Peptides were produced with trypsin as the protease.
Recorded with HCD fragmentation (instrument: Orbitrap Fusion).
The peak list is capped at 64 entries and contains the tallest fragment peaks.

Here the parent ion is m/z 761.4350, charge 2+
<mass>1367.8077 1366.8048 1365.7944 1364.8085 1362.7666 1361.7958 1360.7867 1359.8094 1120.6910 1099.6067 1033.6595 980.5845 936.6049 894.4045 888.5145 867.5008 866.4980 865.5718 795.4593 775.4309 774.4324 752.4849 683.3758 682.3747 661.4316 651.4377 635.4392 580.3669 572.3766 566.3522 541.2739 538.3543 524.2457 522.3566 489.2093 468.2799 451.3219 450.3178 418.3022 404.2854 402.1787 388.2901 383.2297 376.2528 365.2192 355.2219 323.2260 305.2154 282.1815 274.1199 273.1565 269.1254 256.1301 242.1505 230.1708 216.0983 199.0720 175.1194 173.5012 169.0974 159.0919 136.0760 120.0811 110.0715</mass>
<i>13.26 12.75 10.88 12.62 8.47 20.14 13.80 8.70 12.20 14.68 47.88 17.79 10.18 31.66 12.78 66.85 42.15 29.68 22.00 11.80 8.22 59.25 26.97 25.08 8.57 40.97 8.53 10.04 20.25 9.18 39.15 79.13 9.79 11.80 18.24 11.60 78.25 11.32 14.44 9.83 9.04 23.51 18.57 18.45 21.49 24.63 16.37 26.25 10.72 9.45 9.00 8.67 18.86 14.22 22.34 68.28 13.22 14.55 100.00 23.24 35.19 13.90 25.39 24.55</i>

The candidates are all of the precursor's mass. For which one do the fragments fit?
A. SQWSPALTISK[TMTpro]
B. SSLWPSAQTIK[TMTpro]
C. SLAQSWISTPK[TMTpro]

The answer is A.

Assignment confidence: 0.99
Marked peaks:
538.3543,y2
451.3219,y1
216.0983,b2
752.4849,y4
1033.6595,y7
651.4377,y3
159.0919,immonium W
865.5718,y5
305.2154,tag ion
256.1301,int SPA
383.2297,int PALT
489.2093,b4
199.0720,b2-17
1120.6910,y8
282.1815,int PAL
936.6049,y6
402.1787,b3